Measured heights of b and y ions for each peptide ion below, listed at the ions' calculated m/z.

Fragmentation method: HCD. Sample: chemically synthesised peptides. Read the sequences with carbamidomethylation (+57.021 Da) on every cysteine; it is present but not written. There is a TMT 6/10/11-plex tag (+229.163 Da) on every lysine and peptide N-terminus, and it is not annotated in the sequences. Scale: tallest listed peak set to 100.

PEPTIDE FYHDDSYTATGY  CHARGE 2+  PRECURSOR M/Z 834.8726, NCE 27
1. 182.081 : 16.1 y1
2. 239.103 : 19.4 y2
3. 340.150 : 25.8 y3
4. 377.239 : 6.5 b1
5. 411.187 : 6.5 y4
6. 497.727 : 80.7 b6++
7. 512.235 : 6.5 y5
8. 540.302 : 12.9 b2
9. 579.259 : 51.6 b7++
10. 629.783 : 100.0 b8++
11. 665.301 : 70.9 b9++
12. 677.361 : 19.4 b3
13. 715.825 : 45.2 b10++
14. 744.336 : 16.1 b11++
15. 792.388 : 22.6 b4
16. 907.415 : 35.5 b5
17. 994.447 : 32.3 b6
18. 1157.510 : 41.9 b7
19. 1258.558 : 22.6 b8
20. 1329.595 : 22.6 b9

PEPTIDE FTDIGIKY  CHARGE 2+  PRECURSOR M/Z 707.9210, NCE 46
1. 377.239 : 21.0 b1
2. 478.286 : 11.0 b2
3. 539.339 : 20.0 y2
4. 593.313 : 100.0 b3
5. 652.423 : 4.0 y3
6. 706.397 : 12.0 b4
7. 709.445 : 13.0 y4
8. 763.419 : 30.0 b5
9. 822.529 : 8.0 y5
10. 876.503 : 5.0 b6
11. 1038.603 : 1.0 y7

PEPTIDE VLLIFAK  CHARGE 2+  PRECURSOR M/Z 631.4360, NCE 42
1. 329.239 : 100.0 b1
2. 376.276 : 45.0 y1
3. 442.323 : 97.0 b2
4. 447.313 : 42.0 y2
5. 555.407 : 85.0 b3
6. 594.381 : 58.0 y3
7. 668.491 : 35.0 b4
8. 707.465 : 31.0 y4
9. 815.559 : 12.0 b5
10. 820.549 : 17.0 y5
11. 886.596 : 4.0 b6
12. 933.633 : 16.0 y6

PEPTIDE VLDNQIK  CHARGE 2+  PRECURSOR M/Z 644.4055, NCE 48
1. 329.239 : 100.0 b1
2. 376.276 : 73.0 y1
3. 442.323 : 25.0 b2
4. 489.360 : 26.0 y2
5. 557.350 : 69.0 b3
6. 617.418 : 7.0 y3
7. 671.393 : 21.0 b4
8. 731.461 : 15.0 y4
9. 799.451 : 17.0 b5
10. 846.488 : 5.0 y5
11. 912.535 : 3.0 b6
12. 959.572 : 5.0 y6

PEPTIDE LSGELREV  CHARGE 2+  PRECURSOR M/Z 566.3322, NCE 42
1. 118.086 : 5.0 y1
2. 247.129 : 2.0 y2
3. 343.254 : 28.0 b1
4. 403.230 : 6.0 y3
5. 430.286 : 14.0 b2
6. 443.271 : 22.0 b6++
7. 487.308 : 22.0 b3
8. 507.793 : 6.0 b7++
9. 516.314 : 55.0 y4
10. 616.350 : 100.0 b4
11. 702.378 : 7.0 y6
12. 729.434 : 19.0 b5
13. 789.410 : 22.0 y7

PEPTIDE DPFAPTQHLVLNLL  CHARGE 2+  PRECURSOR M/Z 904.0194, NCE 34
1. 245.186 : 1.0 y2
2. 345.197 : 39.0 b1
3. 442.250 : 1.0 b2
4. 562.290 : 100.0 b8++
5. 589.318 : 11.0 b3
6. 618.832 : 60.0 b9++
7. 660.355 : 47.0 b4
8. 668.367 : 34.0 b10++
9. 724.909 : 7.0 b11++
10. 757.408 : 1.0 b5
11. 781.930 : 9.0 b12++
12. 838.472 : 3.0 b13++
13. 858.456 : 7.0 b6
14. 986.514 : 36.0 b7
15. 1123.573 : 3.0 b8
16. 1236.657 : 1.0 b9

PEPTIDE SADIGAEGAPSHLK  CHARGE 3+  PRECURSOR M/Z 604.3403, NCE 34
1. 313.713 : 51.0 y3++
2. 317.202 : 2.0 b1
3. 357.229 : 15.0 y4++
4. 376.276 : 43.0 y1
5. 388.239 : 3.0 b2
6. 405.755 : 100.0 y5++
7. 441.274 : 9.0 y6++
8. 469.785 : 13.0 y7++
9. 489.360 : 41.0 y2
10. 503.266 : 19.0 b3
11. 534.306 : 3.0 y8++
12. 569.825 : 1.0 y9++
13. 598.335 : 14.0 y10++
14. 616.350 : 10.0 b4
15. 626.419 : 11.0 y3
16. 654.877 : 3.0 y11++
17. 661.831 : 5.0 b12++
18. 673.372 : 17.0 b5
19. 713.451 : 10.0 y4
20. 718.373 : 2.0 b13++
21. 744.409 : 15.0 b6
22. 810.503 : 27.0 y5
23. 873.452 : 7.0 b7
24. 930.473 : 15.0 b8
25. 938.562 : 2.0 y7
26. 1001.510 : 23.0 b9
27. 1185.595 : 3.0 b11

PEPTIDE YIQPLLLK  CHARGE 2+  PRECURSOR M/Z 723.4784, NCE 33
1. 376.276 : 40.0 y1
2. 393.234 : 62.0 b1
3. 406.794 : 3.0 y5++
4. 489.360 : 24.0 y2
5. 506.318 : 49.0 b2
6. 602.444 : 20.0 y3
7. 634.376 : 89.0 b3
8. 812.581 : 100.0 y5
9. 844.513 : 12.0 b5
10. 940.639 : 24.0 y6
11. 957.597 : 16.0 b6
12. 1053.723 : 26.0 y7
13. 1070.681 : 11.0 b7

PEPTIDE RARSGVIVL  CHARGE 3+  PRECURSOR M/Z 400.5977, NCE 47
1. 132.102 : 32.0 y1
2. 193.639 : 2.0 b1++
3. 231.170 : 6.0 y2
4. 307.208 : 11.0 b3++
5. 344.254 : 8.0 y3
6. 350.724 : 20.0 b4++
7. 372.242 : 2.0 y7++
8. 379.235 : 100.0 b5++
9. 386.271 : 9.0 b1
10. 407.761 : 4.0 y8++
11. 428.769 : 23.0 b6++
12. 457.308 : 6.0 b2
13. 485.311 : 2.0 b7++
14. 700.442 : 2.0 b4
15. 757.463 : 11.0 b5
16. 856.531 : 5.0 b6